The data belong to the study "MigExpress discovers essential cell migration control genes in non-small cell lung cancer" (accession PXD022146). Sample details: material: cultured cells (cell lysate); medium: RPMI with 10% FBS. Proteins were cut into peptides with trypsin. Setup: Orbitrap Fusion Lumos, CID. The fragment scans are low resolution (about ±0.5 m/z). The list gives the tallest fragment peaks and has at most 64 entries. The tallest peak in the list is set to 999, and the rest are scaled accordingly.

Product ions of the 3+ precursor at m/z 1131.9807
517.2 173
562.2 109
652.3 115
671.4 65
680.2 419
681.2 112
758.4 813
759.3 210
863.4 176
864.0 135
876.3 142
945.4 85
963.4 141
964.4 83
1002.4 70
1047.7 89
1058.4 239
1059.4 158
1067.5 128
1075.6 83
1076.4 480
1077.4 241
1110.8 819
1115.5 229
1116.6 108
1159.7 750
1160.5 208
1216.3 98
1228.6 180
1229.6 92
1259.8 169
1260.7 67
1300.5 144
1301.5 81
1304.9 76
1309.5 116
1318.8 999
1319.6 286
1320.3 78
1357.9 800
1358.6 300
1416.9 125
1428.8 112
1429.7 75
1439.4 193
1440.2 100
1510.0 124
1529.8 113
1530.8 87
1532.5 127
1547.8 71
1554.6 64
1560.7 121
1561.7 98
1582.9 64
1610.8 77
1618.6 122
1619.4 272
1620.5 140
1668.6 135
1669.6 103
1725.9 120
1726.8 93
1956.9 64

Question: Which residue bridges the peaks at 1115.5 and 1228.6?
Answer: That is a gap of 113.1, so it matches leucine or isoleucine (L/I) (residue mass 113.1).

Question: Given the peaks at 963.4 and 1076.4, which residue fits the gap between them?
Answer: Observed 113.0, residue mass 113.1, matched to leucine or isoleucine (L/I).

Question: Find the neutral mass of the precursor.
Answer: Evaluating 3 × (m/z − 1.00728) gives 3392.920 Da.

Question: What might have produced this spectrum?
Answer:
- (tmt)-TWYPVSIPAFYNPVTSLLK(tmt)PVGEK(tmt) | 0.90

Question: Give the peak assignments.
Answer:
- 517.2: b2
- 562.2: y3
- 652.3: a3
- 671.4: y8 2+
- 680.2: b3
- 681.2: b3 isotope
- 758.4: y5
- 759.3: y5 isotope
- 863.4: y12 2+
- 876.3: b5
- 945.4: b6-H2O
- 963.4: b6
- 964.4: b6 isotope
- 1002.4: y14 2+
- 1058.4: b7-H2O
- 1059.4: b7-H2O isotope
- 1075.6: y15 2+
- 1076.4: b7
- 1077.4: b7 isotope
- 1110.8: y16 2+
- 1115.5: y6
- 1116.6: y6 isotope
- 1159.7: y17 2+
- 1216.3: y18 2+
- 1228.6: y7
- 1229.6: y7 isotope
- 1259.8: y19 2+
- 1309.5: y20 2+ or b19-H2O 2+
- 1318.8: b19 2+
- 1357.9: y21 2+
- 1416.9: b21 2+
- 1428.8: y9
- 1429.7: y9 isotope
- 1439.4: y22 2+
- 1510.0: b23 2+
- 1529.8: y10
- 1530.8: y10 isotope
- 1532.5: y23 2+
- 1554.6: b11
- 1610.8: y11-H2O
- 1668.6: b12
- 1669.6: b12 isotope
- 1725.9: y12
- 1726.8: y12 isotope

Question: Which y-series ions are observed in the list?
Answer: y3, y5, y6, y7, y8, y9, y10, y12, y14, y15, y16, y17, y18, y19, y21, y22 and y23.

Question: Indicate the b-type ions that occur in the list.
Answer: b2, b3, b5, b6, b7, b11, b12, b19, b21 and b23.